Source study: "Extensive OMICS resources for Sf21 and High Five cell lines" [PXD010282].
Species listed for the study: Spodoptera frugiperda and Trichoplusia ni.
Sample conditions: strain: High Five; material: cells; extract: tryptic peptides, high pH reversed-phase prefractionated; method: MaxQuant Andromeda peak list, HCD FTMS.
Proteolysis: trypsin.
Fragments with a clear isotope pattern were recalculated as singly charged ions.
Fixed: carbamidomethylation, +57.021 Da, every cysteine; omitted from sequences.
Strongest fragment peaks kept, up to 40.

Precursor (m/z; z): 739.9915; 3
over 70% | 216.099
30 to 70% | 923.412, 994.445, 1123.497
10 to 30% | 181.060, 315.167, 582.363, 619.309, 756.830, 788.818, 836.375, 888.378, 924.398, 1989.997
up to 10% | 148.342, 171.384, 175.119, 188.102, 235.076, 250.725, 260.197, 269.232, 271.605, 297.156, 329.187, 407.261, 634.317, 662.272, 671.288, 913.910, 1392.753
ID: SQLNSLSM[Oxidation]AM[Oxidation]EASSDDDTKR
Estimated confidence: 99%
Other possibilities: n/a
Modified residues: oxidation on M8 and oxidation on M10
Calculated mass: 2216.9525 Da
Backbone bonds with an ion: 10 of 19
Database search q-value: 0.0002
Source protein: Immunoglobulin-binding protein 1 (LOC113496598, A0A7E5VU46)
Location: 170-189
Residues the ladder does not order: S1-Q2, S5-M8, A9-M10, S14-D15, D16-K19
Peak labels:
| m/z | ion |
|---|---|
| 175.119 | y1 |
| 188.102 | a2 |
| 216.099 | b2 |
| 235.076 | internal-SM[Oxidation] |
| 297.156 | internal-LNS-H2O |
| 315.167 | internal-LNS |
| 329.187 | b3 |
| 634.317 | y5 |
| 662.272 | y12-H2O++ |
| 671.288 | y12++ |
| 836.375 | y7 |
| 888.378 | y16++ |
| 923.412 | y8 |
| 994.445 | y9 |
| 1123.497 | y10 |